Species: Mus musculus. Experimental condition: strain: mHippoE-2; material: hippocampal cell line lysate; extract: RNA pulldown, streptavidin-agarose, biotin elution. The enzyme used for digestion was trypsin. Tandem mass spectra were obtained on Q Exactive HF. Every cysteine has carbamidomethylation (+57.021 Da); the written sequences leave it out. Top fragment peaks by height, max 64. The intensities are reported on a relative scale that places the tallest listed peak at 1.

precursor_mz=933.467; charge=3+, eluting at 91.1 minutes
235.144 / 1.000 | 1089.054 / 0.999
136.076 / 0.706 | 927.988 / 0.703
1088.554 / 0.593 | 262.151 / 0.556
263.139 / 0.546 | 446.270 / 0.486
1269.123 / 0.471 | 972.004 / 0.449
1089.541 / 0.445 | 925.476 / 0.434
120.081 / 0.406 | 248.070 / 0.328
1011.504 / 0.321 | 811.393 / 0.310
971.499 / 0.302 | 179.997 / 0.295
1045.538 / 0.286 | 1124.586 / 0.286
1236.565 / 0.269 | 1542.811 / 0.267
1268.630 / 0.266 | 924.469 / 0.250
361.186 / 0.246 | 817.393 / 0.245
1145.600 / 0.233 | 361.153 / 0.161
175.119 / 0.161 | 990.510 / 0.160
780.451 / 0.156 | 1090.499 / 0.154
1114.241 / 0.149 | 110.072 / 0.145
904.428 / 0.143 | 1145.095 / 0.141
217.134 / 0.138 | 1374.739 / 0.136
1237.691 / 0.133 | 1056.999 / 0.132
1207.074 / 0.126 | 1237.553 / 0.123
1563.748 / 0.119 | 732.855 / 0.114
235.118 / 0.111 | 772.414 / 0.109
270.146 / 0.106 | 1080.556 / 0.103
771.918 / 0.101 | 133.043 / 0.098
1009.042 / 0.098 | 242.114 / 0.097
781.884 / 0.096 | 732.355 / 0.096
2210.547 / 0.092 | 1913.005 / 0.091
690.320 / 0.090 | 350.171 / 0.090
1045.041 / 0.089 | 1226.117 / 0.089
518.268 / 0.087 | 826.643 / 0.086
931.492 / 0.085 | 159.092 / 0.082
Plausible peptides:
#1 YVSCLSFSPTNPAHLLSLSYDGTLR: very strong
Molecular formula: C125H192N32O39S | Intensity explained: 64% | Cleavages seen: 15 of 24 | Protein's organism: Mus musculus
Ions assigned:
110.072: Imm-H
120.081: Imm-F
133.043: Imm-C(cam)
136.076: Imm-Y
175.119: y1
235.144: a2
248.070: int(SC)
263.139: b2
350.171: b3
361.153: int(SCL)
446.270: y4
771.918: y14++
772.414: y14++ iso1
811.393: y7
924.469: y8
927.988: y17++
971.499: y18++
972.004: y18++ iso1
1011.504: y9
1045.041: y19++
1088.554: y20++
1089.054: y20++ iso1
1124.586: y10
1145.095: y21++
1145.600: y21++ iso1
1268.630: y23++
1269.123: y23++ iso1
1374.739: y12
1542.811: y14